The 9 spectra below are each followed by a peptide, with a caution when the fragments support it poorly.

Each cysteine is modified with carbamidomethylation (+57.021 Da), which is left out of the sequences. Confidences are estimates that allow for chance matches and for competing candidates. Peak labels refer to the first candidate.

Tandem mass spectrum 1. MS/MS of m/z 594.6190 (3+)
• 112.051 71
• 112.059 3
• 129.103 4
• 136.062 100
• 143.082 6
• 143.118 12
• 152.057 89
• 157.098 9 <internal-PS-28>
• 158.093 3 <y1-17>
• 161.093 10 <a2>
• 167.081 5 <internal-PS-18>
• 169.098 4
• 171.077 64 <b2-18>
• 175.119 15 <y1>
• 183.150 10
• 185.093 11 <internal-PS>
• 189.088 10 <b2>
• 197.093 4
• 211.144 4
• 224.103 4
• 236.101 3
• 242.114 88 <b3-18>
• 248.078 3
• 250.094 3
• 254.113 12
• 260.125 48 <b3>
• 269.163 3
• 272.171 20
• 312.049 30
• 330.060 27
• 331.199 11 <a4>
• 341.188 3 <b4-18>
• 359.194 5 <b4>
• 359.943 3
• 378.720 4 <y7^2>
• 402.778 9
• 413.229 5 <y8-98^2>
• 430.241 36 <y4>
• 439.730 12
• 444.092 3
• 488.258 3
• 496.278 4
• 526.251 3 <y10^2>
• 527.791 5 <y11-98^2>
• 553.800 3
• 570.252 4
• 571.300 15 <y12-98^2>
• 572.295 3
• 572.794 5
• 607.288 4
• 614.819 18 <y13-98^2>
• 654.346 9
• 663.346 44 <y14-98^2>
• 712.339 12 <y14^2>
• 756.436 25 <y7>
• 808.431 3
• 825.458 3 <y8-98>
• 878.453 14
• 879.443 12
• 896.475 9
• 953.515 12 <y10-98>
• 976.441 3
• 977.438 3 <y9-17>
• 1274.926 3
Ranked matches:
1. TSAVPSSTGAS(ph)PTKPSAR - 99%
Calculated monoisotopic mass: 1780.8357 Da; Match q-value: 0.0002; Precursor neutral mass: 1780.835 Da

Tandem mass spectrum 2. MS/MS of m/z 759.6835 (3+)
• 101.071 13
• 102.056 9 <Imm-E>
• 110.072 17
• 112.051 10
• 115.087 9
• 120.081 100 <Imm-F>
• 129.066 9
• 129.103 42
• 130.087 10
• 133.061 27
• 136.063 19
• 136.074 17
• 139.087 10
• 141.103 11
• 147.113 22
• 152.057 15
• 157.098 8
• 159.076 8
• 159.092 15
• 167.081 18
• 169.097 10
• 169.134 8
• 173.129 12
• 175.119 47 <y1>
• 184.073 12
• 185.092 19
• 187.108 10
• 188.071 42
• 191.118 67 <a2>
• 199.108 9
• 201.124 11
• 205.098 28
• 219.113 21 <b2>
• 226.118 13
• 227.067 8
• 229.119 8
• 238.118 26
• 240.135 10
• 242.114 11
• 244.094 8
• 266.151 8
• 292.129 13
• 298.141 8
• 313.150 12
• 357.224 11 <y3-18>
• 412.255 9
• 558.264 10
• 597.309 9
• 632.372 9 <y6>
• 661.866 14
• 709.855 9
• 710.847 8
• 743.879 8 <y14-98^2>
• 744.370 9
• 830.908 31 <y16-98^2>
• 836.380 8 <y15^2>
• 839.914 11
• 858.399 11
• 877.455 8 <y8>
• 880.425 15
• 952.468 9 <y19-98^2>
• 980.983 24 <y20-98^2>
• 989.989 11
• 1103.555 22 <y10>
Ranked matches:
1. AFGGSVSSGSRT(ph)PENMSVASLR - 60%
2. AFGGSVSSGS(ph)RTPENMSVASLR - 25%
Precursor neutral mass: 2276.029 Da

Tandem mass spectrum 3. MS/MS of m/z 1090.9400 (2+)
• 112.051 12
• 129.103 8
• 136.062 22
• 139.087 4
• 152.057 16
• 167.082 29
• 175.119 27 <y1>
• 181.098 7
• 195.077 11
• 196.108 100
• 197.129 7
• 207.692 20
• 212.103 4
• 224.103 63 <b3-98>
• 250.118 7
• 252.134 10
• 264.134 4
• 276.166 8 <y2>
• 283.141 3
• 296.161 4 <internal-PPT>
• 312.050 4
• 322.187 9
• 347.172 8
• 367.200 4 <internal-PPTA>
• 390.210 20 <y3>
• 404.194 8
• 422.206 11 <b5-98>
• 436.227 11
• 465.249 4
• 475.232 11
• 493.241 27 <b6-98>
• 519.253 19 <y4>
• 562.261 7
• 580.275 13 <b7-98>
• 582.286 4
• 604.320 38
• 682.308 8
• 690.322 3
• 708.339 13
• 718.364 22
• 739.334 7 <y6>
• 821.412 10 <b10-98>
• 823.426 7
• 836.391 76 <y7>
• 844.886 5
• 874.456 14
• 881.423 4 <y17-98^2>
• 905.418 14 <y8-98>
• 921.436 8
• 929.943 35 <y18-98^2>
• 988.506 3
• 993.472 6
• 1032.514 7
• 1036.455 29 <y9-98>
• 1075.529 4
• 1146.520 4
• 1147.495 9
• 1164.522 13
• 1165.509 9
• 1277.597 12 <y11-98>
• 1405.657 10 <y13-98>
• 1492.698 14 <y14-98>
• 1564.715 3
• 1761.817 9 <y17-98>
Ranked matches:
1. GS(ph)PPTASGALQMS(ph)PGYENTR - 99%
Calculated monoisotopic mass: 2179.8647 Da; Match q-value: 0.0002; Precursor neutral mass: 2179.865 Da

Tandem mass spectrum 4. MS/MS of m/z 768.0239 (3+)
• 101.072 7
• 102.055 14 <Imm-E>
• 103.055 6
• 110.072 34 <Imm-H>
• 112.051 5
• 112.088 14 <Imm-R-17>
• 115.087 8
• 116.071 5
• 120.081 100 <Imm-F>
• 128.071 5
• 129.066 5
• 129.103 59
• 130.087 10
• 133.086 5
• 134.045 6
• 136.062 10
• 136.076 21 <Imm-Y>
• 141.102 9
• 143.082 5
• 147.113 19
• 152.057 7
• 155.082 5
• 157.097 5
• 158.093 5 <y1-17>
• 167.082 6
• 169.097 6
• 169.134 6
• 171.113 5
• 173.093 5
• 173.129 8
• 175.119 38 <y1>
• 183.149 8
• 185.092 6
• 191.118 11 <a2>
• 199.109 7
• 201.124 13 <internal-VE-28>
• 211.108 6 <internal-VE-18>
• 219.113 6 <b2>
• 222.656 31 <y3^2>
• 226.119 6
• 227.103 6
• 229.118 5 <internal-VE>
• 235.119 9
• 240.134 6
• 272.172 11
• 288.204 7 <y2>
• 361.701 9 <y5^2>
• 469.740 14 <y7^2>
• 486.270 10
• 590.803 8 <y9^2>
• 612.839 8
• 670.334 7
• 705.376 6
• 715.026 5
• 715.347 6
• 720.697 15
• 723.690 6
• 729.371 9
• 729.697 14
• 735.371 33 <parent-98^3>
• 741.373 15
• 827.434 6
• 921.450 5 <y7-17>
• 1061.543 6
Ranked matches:
1. AFNHRTS(ph)VEIESEYDRLR - 50%
2. AFNHRT(ph)SVEIESEYDRLR - 40%
Precursor neutral mass: 2301.050 Da

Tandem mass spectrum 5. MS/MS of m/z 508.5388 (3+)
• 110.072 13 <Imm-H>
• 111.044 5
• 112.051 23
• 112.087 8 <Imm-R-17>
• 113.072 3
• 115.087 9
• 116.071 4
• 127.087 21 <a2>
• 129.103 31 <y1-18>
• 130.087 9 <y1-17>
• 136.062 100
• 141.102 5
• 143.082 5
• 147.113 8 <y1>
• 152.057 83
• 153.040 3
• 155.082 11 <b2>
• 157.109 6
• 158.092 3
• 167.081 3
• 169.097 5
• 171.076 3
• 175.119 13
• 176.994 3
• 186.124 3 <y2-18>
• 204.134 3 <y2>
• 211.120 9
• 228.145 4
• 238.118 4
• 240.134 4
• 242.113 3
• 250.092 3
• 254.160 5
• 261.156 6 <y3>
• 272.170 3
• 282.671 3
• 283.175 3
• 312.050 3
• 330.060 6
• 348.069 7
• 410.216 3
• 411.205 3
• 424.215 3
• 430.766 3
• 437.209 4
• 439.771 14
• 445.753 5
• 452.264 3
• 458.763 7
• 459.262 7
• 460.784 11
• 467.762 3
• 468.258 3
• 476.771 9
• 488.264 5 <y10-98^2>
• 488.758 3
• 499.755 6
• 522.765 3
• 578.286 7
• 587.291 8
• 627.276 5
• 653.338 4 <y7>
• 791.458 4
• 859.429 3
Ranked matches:
1. GPES(ph)PRS(ph)PASHGGK - 85%
Calculated monoisotopic mass: 1522.5967 Da; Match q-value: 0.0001; Precursor neutral mass: 1522.595 Da

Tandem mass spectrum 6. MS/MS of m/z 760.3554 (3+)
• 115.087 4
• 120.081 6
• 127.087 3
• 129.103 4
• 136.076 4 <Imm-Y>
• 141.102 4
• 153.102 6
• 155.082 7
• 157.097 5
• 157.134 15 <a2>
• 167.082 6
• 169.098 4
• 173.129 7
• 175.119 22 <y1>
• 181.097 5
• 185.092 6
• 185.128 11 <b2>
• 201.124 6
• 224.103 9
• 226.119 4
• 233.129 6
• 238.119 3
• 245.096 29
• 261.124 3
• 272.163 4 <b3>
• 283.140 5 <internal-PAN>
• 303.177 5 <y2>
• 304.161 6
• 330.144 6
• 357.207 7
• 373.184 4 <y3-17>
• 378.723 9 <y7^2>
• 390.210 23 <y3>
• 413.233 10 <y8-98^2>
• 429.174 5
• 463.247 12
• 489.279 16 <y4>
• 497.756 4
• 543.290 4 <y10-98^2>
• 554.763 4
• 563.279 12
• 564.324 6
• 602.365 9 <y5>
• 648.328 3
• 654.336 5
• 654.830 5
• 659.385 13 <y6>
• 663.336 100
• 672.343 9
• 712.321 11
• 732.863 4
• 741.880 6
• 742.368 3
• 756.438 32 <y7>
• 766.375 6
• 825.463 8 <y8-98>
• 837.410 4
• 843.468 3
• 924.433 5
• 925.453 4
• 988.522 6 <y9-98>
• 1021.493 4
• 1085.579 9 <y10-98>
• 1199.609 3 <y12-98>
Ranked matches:
1. AISPM(ox)PSPANGGPYS(ph)PGLVSQR - 99%
Calculated monoisotopic mass: 2278.0453 Da; Precursor neutral mass: 2278.044 Da

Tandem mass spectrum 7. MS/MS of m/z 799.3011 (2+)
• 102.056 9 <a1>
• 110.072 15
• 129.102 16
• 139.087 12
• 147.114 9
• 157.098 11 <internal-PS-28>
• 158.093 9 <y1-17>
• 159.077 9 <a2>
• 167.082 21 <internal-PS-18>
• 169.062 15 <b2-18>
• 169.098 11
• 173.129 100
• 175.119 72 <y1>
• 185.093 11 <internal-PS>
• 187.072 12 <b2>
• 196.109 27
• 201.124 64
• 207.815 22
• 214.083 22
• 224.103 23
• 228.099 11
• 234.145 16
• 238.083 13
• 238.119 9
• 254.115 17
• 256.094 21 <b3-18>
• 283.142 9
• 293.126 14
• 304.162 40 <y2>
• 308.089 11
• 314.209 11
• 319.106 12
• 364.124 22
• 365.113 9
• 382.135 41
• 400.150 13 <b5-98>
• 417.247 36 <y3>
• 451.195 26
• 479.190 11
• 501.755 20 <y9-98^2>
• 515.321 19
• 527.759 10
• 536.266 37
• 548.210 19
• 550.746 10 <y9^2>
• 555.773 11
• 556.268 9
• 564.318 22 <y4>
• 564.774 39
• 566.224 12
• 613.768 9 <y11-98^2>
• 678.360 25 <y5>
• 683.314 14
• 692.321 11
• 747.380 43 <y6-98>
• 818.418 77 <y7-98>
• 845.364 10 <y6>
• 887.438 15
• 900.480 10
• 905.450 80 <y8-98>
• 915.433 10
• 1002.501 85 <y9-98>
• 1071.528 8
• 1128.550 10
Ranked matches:
1. EGSGS(ph)PSAS(ph)NFLER - 95%
Calculated monoisotopic mass: 1596.5858 Da; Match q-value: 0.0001; Precursor neutral mass: 1596.588 Da

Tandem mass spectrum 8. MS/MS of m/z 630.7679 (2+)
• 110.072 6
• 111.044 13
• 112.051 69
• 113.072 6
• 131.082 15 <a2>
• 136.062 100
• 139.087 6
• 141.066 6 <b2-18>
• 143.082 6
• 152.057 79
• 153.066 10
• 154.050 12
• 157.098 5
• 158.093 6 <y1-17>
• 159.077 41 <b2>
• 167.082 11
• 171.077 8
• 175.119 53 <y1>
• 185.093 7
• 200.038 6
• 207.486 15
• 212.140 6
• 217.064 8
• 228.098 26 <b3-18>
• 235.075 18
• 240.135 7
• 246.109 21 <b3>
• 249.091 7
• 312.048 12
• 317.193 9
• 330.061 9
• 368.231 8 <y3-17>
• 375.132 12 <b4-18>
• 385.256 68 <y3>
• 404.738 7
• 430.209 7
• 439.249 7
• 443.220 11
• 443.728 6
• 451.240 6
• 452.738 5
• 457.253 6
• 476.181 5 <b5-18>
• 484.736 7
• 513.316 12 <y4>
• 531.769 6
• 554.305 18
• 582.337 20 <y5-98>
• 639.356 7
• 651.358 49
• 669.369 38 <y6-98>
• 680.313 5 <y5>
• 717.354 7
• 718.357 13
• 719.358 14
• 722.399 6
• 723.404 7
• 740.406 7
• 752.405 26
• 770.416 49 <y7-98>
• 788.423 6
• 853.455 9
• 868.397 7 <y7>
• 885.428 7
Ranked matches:
1. TGSM(ox)TSS(ph)QPLR - 98%
Calculated monoisotopic mass: 1259.5217 Da; Precursor neutral mass: 1259.521 Da

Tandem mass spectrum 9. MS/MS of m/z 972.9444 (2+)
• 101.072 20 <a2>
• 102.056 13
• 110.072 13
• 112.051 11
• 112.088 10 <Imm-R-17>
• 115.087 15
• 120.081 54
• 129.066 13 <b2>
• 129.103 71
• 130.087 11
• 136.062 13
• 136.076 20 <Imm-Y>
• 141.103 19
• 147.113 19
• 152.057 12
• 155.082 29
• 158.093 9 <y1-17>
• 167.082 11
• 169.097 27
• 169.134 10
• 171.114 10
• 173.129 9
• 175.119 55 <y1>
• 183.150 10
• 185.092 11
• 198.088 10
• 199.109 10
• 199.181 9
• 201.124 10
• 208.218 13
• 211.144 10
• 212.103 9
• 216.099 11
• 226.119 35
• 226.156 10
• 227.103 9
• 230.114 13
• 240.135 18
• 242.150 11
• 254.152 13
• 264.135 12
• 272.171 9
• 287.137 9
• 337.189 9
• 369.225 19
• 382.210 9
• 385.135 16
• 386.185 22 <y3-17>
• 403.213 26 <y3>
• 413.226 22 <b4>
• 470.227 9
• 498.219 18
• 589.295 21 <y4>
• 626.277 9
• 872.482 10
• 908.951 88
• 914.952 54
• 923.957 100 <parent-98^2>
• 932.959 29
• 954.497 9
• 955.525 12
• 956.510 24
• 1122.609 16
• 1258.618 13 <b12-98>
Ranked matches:
1. AGQRPS(ph)LQYSSTWPMR - 45%
2. AGQRPSLQYS(ph)STWPMR - 20%
3. AGQRPSLQYSST(ph)WPMR - 10%
4. AGQRPSLQYSS(ph)TWPMR - 10%
Precursor neutral mass: 1943.874 Da

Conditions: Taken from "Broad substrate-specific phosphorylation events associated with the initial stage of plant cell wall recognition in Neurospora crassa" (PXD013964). The sample was taken from Neurospora crassa. The proteins underwent trypsin digestion. MS used: Q Exactive.